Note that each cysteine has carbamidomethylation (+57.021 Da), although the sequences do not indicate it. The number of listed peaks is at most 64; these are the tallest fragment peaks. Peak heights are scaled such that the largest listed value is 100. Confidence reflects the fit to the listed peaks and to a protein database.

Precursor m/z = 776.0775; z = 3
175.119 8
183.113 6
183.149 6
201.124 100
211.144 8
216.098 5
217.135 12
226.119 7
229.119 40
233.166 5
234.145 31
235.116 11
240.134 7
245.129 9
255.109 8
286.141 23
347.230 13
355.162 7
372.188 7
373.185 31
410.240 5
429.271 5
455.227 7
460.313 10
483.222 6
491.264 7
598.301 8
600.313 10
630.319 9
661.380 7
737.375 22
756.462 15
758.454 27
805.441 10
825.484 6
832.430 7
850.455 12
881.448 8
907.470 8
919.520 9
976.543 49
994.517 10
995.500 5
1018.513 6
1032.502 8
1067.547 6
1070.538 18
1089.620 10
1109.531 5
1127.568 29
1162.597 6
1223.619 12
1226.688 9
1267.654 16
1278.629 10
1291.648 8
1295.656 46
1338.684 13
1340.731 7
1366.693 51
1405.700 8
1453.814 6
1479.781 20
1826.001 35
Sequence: DLGSQPFQLNHLGYGPAALISK, probability 99%
Mods: none | Calculated mass: 2325.2117 Da | Precursor error: -0.5 ppm | Intensity explained: 48% | Bond coverage: 13 of 21 | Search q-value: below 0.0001 | Observed mass: 2325.211 Da | Stretches of unproven order: D1-L2, S4-Q5, P6-Q8, G15-A18, S21-K22
What each peak is: 201.124: a(2) | 976.543: y(10) | 229.119: b(2) | 1826.001: y(17) | 234.145: y(2) | 373.185: int(QPF) | 286.141: b(3) | 737.375: int(PFQLNH) | 756.462: y(8) | 347.230: y(3) | 1089.620: y(11) | 600.313: int(PFQLN) | 460.313: y(4) | 1226.688: y(12) | 919.520: y(9) | 226.119: int(GPA) | 1340.731: y(13) | 240.134: int(PAA) | 355.162: b(4)-H2O | 1453.814: y(14) | 483.222: b(5)-H2O

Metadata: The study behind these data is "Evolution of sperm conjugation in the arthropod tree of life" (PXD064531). Recorded for this sample: organism: Cuerna striata; material: spermatostyles (pooled from several males); extract: SDS-PAGE gel slice, in-gel tryptic digest; fraction: gel slice 3. Protein cleavage by trypsin. The instrument used was Orbitrap Fusion Lumos.